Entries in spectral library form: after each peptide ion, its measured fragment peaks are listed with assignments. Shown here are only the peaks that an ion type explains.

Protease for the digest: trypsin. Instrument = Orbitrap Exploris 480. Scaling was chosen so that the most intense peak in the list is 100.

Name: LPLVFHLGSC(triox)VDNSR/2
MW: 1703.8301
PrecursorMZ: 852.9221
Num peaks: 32
175.119 10 y1
183.149 7 a2
211.144 15 b2
262.151 24 y2
310.213 9 internal PLV
324.228 10 b3
359.167 5 y3-NH3
376.194 29 y3
395.302 5 a4
423.296 7 b4
457.281 5 internal PLVF
473.210 4 y4-H2O
474.193 14 y4-NH3
491.220 100 y4
573.262 4 y5-NH3
590.289 35 y5
594.339 6 internal PLVFH
679.428 9 a6
707.424 19 b6
741.282 4 y6
792.512 5 a7
820.508 14 b7
877.528 6 b8
946.552 5 b9-H2O
964.561 14 b9
998.418 6 y9
1135.480 14 y10
1265.522 4 y11-NH3
1282.546 13 y11
1381.618 7 y12
1574.735 5 y14-NH3
1591.751 11 y14
Estimated confidence: 90%

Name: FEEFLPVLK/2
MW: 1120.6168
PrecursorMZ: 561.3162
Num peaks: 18
120.081 100 Imm-F
129.102 15 y1-H2O
130.086 5 y1-NH3
147.113 10 y1
169.134 7 internal PV-CO
197.129 15 internal PV
211.145 5 internal LP
249.124 44 a2
260.197 14 y2
277.119 25 b2
310.213 10 internal LPV
406.161 8 b3
456.318 61 y4
569.402 13 y5
716.470 14 y6
827.502 7 y7-H2O
845.513 32 y7
974.555 12 y8
Estimated confidence: 99%

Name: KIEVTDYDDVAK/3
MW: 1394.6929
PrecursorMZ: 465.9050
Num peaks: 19
129.102 52 y1-H2O
130.086 14 y1-NH3
136.076 100 Imm-Y
147.113 53 y1
200.139 9 y2-H2O
201.123 10 y2-NH3
218.150 27 y2
317.218 11 y3
371.229 21 b3
394.124 13 internal DYD
432.245 22 y4
442.302 9 a4
470.298 24 b4
504.242 56 y9-H2O^2
509.151 10 internal DYDD
547.272 54 y5
686.372 31 b6
710.333 35 y6
825.361 27 y7
Estimated confidence: 99%

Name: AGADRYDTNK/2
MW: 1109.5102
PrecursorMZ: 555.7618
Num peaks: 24
129.066 6 b2
129.102 44 y1-H2O
130.086 11 y1-NH3
147.113 15 y1
244.129 5 y2-NH3
261.156 6 y2
362.203 11 y3
471.231 6 b5
546.757 4 p-H2O^2
732.295 3 b7-NH3
749.320 60 b7
796.395 5 y6
822.373 8 a8
832.358 12 b8-H2O
850.368 23 b8
893.405 4 y7-H2O
894.386 5 y7-NH3
911.422 3 y7
936.416 9 a9
947.392 9 b9-NH3
964.411 23 b9
1022.454 10 y9-NH3
1039.479 13 y9
1110.515 100 p
Estimated confidence: 99%